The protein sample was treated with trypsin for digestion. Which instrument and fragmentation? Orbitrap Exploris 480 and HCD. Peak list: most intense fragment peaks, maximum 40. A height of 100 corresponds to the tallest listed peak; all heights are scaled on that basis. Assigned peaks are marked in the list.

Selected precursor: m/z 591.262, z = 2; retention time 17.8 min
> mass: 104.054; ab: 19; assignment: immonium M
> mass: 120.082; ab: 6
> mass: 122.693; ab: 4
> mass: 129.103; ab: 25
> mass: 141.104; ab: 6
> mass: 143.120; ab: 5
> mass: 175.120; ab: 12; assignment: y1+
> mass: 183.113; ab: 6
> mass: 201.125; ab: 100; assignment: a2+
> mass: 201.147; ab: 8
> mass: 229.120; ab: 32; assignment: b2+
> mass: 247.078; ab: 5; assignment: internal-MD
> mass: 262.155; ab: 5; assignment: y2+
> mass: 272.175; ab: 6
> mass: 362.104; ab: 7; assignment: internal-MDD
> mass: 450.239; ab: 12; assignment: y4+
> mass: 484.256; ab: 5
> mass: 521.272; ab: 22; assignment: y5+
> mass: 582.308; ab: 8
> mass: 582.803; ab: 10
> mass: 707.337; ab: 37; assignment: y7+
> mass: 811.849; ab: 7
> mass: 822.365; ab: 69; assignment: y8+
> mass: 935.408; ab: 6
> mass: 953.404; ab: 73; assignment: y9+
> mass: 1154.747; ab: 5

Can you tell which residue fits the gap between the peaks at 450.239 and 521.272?
The step is 71.033; alanine (A) has residue mass 71.037 and matches it.

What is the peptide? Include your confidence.
DIMDDAASTSR [almost certain]

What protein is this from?
Glycosyltransferase (C3Y92_14250, A0A4P6HMB3, Solidesulfovibrio carbinolicus), residues 140 to 150.

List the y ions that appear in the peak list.
y1, y2, y4, y5, y7, y8 and y9.

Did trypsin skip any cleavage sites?
Missed sites: 0.